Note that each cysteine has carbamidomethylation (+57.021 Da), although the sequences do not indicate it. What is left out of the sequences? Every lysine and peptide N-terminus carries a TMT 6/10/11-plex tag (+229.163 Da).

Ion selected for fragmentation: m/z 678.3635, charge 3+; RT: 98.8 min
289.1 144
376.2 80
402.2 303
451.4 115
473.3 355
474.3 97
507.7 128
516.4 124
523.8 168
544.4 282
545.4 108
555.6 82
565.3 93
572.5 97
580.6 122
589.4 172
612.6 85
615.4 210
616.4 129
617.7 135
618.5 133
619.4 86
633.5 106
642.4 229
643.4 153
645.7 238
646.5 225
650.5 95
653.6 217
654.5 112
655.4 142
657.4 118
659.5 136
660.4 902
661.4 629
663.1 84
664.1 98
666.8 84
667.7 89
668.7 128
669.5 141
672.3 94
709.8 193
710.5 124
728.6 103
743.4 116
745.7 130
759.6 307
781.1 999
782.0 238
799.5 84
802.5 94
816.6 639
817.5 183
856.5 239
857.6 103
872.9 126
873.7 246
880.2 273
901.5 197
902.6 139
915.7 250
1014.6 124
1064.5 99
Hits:
- AMLQEVIEM[+15.9949]AQAAINR | 0.90
Molecular formula: C83[13C]4H150N23[15N]O27S2; Precursor mass error: +1.9 ppm; Bond coverage: 9 of 15; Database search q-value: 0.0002; Taxon: Synechococcus elongatus; Observed mass: 2032.069 Da
Peaks accounted for:
289.1  y2
402.2  y3
473.3  y4
474.3  y4 isotope
544.4  y5
572.5  b8^2+
743.4  y7
745.7  b11^2+
781.1  b12^2+
802.5  b5
816.6  b13^2+
872.9  b14^2+
901.5  b6
902.6  b6 isotope
1014.6  b7

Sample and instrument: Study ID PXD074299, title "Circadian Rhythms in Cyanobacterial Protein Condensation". The sample material stems from Synechococcus elongatus PCC 7942 = FACHB-805. Experimental condition: strain: PCC 7942; time: dawn; extract: soluble supernatant fraction. Protease used: trypsin. Instrument used: Orbitrap Fusion Lumos. Fragmentation used: CID. Fragment m/z values are accurate only to about 0.5.